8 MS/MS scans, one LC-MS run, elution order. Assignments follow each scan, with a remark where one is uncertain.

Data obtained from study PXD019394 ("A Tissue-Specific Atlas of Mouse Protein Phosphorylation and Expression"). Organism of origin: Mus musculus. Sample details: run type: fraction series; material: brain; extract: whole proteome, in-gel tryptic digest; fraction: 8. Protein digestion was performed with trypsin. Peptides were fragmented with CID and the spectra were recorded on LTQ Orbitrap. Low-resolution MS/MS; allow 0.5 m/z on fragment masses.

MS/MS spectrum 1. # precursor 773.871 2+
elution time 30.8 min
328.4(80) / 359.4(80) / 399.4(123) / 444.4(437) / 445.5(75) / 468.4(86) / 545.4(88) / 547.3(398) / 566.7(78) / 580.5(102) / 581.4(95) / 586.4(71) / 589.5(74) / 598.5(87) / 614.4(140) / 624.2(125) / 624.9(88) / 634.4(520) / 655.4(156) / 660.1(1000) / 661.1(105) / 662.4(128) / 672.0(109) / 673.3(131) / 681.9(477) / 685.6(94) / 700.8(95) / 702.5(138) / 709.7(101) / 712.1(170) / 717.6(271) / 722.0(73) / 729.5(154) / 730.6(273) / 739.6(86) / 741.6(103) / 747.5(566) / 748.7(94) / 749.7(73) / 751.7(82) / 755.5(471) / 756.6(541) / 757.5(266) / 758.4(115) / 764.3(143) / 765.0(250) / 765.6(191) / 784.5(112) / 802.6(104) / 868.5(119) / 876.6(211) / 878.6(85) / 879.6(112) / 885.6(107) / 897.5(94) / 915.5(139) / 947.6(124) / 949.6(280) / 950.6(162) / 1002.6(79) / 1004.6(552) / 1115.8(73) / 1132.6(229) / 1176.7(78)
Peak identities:
y4	547.3
y5	662.4
y8	949.6
y10	1176.7
y12^2	660.1
y13^2	717.6
b6	598.5
b9	885.6
p-18^2	765.0
y8 iso1	950.6
Peptide: IN(+0.98)AANIATDDERDK
Match probability: 95%
Close rivals: none
PTMs: deamidation on N2; Elemental formula: C62H103N19O27; Species: Mus musculus

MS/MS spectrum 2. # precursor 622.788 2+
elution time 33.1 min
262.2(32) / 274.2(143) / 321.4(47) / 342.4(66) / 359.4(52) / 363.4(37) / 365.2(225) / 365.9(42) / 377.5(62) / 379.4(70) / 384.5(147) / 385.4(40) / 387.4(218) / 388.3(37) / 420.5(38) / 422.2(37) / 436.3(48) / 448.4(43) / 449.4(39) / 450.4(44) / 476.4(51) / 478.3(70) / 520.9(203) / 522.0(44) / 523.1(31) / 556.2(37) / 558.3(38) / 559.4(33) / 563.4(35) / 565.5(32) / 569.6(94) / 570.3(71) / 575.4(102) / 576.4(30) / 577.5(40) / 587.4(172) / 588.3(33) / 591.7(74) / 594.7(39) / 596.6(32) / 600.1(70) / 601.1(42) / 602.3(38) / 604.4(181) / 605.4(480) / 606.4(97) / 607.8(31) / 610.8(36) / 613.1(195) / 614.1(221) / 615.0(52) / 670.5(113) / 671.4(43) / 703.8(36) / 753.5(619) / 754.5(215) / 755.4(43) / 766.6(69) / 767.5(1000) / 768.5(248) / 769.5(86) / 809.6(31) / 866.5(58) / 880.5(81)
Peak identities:
y2	262.2
y3	436.3
y5	670.5
y6	767.5
y6^2	384.5
y7	880.5
y8^2	520.9
b3	365.2
b4	478.3
b5	575.4
a4	450.4
p-18^2	614.1
b5 iso1	576.4
y5 iso1	671.4
y6 iso1	768.5
Peptide: GFC(+57.02)LPPHC(+71.04)SR
Match probability: 90%
Close rivals: none
PTMs: carbamidomethylation on C3 and propionamide on C8; Elemental formula: C53H81N17O14S2; Species: Mus musculus

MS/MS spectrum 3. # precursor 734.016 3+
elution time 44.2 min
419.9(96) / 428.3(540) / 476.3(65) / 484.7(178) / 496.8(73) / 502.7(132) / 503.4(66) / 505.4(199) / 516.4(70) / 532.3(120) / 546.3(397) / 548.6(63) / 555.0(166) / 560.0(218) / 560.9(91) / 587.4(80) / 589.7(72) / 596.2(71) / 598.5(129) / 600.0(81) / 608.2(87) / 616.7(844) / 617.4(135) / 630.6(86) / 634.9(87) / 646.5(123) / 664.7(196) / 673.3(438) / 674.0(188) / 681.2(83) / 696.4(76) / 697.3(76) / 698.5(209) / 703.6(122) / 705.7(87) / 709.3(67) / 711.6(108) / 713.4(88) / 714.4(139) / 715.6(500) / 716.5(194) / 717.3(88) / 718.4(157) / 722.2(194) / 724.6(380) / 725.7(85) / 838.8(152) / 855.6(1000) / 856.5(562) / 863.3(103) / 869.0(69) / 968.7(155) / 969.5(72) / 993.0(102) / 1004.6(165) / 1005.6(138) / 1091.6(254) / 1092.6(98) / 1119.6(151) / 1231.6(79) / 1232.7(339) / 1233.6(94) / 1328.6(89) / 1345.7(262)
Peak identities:
y5	630.6
y7	855.6
y8	968.7
y17^2	993.0
b7	718.4
b10	1119.6
b11	1232.7
b11^2	616.7
b12	1345.7
b12^2	673.3
b13^2	722.2
b18-18^2	1004.6
y7^2 or b4-17	428.3
y7 iso1	856.5
y8 iso1	969.5
b11 iso1	1233.6
Peptide: NTNDAN(+0.98)SC(+57.02)QIIIPQNQVNR
Match probability: 30%
Close rivals: NTN(+0.98)DANSC(+57.02)QIIIPQNQVNR [30%]; NTNDANSC(+57.02)Q(+0.98)IIIPQNQVNR [20%]; N(+0.98)TNDANSC(+57.02)QIIIPQNQVNR [10%]

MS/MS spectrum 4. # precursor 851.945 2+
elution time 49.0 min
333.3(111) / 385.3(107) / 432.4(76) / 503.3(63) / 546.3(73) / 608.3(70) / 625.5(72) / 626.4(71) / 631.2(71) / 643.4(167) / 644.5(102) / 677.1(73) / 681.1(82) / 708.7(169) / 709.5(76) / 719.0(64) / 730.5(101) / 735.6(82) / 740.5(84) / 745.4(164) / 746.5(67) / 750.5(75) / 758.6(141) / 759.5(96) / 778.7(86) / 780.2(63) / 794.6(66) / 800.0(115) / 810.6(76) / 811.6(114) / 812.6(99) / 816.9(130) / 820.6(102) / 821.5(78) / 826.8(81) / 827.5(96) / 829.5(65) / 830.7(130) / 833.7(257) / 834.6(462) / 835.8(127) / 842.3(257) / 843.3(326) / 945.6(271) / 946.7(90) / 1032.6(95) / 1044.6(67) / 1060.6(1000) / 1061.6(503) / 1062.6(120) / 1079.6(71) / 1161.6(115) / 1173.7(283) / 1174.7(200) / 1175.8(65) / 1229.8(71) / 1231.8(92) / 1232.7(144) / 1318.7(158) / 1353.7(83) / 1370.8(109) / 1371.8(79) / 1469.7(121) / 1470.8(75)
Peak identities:
y3	333.3
y4	432.4
y5	503.3
y7	745.4
y9	945.6
y10	1060.6
y11	1173.7
y13^2	708.7
b5	643.4
b12	1370.8
b13	1469.7
b3-17	385.3
b5-18	625.5
b6-18	740.5
b7-18	827.5
b12-17	1353.7
a6	730.5
a9	1044.6
p-18^2	843.3
y7 iso1	746.5
y9 iso1	946.7
y10 iso1	1061.6
y11 iso1	1174.7
b12 iso1	1371.8
b13 iso1	1470.8
Peptide: WTNQLN(+0.98)SLNQAVVSK
Match probability: 80%
Close rivals: WTNQLNSLN(+0.98)QAVVSK [15%]
Species: Mus musculus

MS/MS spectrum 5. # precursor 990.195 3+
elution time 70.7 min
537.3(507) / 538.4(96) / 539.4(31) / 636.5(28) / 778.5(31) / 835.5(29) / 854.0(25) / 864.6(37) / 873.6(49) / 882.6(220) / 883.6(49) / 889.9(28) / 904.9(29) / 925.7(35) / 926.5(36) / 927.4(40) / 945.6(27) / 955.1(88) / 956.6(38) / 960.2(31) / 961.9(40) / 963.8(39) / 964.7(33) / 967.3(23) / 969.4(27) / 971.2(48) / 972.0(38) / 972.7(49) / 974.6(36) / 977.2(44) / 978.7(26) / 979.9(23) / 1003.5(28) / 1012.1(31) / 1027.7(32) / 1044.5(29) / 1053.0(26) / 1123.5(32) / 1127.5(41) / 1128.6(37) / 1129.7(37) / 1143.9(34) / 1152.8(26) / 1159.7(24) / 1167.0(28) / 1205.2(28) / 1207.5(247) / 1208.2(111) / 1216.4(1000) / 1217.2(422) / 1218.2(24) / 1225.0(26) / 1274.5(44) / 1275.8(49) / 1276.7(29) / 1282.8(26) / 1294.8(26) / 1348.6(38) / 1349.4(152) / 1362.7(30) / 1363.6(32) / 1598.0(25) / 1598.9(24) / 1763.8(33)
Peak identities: nothing assigned
Peptide: unidentified

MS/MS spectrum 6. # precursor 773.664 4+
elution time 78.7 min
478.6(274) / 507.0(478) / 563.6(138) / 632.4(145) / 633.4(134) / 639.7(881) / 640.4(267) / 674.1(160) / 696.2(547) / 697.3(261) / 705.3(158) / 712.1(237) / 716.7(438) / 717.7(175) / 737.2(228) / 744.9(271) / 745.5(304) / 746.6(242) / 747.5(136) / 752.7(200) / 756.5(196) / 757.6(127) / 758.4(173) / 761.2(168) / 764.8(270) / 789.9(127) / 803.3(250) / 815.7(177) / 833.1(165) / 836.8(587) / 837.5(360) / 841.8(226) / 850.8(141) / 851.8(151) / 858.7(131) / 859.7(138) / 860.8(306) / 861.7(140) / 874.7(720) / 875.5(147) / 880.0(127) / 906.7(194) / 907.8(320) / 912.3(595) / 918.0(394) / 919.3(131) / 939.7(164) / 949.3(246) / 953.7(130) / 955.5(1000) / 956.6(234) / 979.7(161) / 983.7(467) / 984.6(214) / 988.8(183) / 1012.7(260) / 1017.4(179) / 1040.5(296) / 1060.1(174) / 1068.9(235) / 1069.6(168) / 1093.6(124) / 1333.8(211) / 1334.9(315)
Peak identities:
y5	632.4
y6	745.5
y7	858.7
y8	955.5
y9	1012.7
y9^2	507.0
y14^2	815.7
y21^3	836.8
b8	979.7
b11	1333.8
b15^2	918.0
b16^2	983.7
b18^2	1068.9
y10^2 or b14-18^3	563.6
y8 iso1	956.6
Peptide: DIEIIHEELQLKDEEMIGPILDKLEK via the M+1 peak
Match probability: 98%
Close rivals: none
PTMs: none; Elemental formula: C137H228N32O46S; Species: Mus musculus

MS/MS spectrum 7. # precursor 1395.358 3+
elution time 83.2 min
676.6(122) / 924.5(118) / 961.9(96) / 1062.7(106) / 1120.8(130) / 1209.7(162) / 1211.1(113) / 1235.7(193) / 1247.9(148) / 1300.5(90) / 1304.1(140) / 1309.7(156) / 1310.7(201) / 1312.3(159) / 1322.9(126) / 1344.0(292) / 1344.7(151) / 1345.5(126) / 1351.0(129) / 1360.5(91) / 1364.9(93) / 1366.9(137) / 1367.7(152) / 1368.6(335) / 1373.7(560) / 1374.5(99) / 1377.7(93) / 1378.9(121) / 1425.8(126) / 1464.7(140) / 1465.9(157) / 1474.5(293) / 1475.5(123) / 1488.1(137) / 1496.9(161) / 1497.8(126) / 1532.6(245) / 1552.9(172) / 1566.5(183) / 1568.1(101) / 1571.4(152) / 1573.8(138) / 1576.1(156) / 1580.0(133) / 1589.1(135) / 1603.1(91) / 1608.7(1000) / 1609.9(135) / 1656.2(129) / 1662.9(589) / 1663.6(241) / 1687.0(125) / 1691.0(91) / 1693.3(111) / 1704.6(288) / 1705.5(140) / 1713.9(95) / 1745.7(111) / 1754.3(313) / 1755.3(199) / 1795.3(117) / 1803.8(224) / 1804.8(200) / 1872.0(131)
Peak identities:
y8	924.5
y11	1209.7
y12	1322.9
y14	1464.7
y20^2	1062.7
y28^2	1532.6
y29^2	1589.1
y32^2	1754.3
y33^2	1803.8
b7	676.6
b11	1120.8
b12	1235.7
b14	1496.9
b25^2	1360.5
b28^2	1488.1
b30^2	1573.8
b14 iso1	1497.8
Peptide: AALPSHVVTMLDNFPTN(+0.98)LHPM(+15.99)SQLSAAITALNSESNFAR via the M+1 peak
Match probability: 40%
Close rivals: AALPSHVVTMLDN(+0.98)FPTNLHPM(+15.99)SQLSAAITALNSESNFAR via the M+1 peak [40%]; AALPSHVVTMLDNFPTNLHPM(+15.99)SQ(+0.98)LSAAITALNSESNFAR via the M+1 peak [10%]
Species: Mus musculus

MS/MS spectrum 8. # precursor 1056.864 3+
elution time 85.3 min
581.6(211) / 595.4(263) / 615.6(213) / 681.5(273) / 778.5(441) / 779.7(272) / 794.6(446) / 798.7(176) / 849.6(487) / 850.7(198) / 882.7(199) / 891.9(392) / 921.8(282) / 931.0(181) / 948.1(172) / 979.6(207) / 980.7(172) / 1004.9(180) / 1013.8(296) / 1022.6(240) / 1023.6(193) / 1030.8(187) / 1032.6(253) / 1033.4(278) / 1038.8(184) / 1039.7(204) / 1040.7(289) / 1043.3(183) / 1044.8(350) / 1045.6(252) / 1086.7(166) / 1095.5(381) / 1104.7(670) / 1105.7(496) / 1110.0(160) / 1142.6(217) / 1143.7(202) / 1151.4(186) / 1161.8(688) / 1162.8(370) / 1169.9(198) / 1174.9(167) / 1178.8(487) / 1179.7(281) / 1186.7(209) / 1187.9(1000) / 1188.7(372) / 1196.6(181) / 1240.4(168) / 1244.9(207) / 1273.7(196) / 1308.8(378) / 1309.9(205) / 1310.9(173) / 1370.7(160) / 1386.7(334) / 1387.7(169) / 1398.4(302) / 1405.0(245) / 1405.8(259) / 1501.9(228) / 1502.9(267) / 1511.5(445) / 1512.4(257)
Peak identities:
y6	615.6
y7	778.5
y8	849.6
y11	1104.7
y12	1161.8
y12^2	581.6
y13	1308.8
y16^2	798.7
y18^2	891.9
y19^2	948.1
y20^2	1013.8
y21^2	1095.5
y23^2	1187.9
b6	681.5
b7	794.6
b9	979.6
b10	1142.6
b11	1273.7
b12	1386.7
b13	1501.9
b19^2	1032.6
b27^2	1398.4
b29^2	1511.5
y18-18^2	882.7
y27-18^2	1405.0
b17-18^2	921.8
b23-18^2	1186.7
y7 iso1	779.7
y8 iso1	850.7
y11 iso1	1105.7
y12 iso1	1162.8
y13 iso1	1309.9
b12 iso1	1387.7
Peptide: INNPELLGQYMIDAGTEFGPGTAYGNALIK via the M+1 peak
Match probability: 80%
Close rivals: none